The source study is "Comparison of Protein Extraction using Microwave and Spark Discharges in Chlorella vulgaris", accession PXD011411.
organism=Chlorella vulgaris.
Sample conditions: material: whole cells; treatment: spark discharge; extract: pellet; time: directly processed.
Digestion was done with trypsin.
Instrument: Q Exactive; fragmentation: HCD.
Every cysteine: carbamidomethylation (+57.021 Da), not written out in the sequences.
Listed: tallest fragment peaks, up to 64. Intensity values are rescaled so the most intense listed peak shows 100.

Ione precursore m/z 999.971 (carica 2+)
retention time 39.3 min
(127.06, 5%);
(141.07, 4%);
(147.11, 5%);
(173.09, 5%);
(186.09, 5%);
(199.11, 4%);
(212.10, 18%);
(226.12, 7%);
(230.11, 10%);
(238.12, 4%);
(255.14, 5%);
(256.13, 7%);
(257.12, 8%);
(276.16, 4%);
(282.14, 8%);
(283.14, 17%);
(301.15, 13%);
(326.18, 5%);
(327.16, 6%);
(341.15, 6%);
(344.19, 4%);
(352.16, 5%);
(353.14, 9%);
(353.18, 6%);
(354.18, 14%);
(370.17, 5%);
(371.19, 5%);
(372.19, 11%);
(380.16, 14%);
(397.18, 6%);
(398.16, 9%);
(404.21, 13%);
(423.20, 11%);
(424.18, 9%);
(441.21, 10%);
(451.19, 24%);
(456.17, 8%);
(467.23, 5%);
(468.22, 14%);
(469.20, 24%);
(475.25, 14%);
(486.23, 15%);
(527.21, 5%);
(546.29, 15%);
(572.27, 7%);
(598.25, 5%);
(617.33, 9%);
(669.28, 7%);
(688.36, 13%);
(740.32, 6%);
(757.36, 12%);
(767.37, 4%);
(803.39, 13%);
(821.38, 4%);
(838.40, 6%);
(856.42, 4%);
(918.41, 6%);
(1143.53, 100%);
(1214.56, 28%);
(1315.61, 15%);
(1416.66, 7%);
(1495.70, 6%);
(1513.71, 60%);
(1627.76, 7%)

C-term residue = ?
Residue: lysine (K).

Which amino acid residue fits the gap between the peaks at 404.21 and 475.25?
gap=71.04; residue=alanine (A); residue mass=71.04

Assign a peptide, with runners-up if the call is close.
AGTAANPTTAPQDDAAAAGAEK (very high)

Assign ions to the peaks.
147.11 → y1
173.09 → internal TA
186.09 → internal AN
199.11 → internal PT
212.10 → b3-H2O
226.12 → internal PQ
230.11 → b3
257.12 → internal AAN
276.16 → y2
283.14 → b4-H2O
301.15 → b4
341.15 → internal PQD
344.19 → a5
354.18 → b5-H2O
371.19 → internal PTTA
372.19 → b5
404.21 → y4
456.17 → internal PQDD
468.22 → b6-H2O
469.20 → b6-NH3
475.25 → y5
486.23 → b6
527.21 → internal PQDDA
546.29 → y6
572.27 → y12^2
598.25 → internal PQDDAA
617.33 → y7
688.36 → y8
757.36 → y16^2
767.37 → b9-H2O
803.39 → y9
838.40 → b10-H2O
856.42 → b10
918.41 → y10
1143.53 → y12
1214.56 → y13
1315.61 → y14
1416.66 → y15
1495.70 → y16-H2O
1513.71 → y16
1627.76 → y17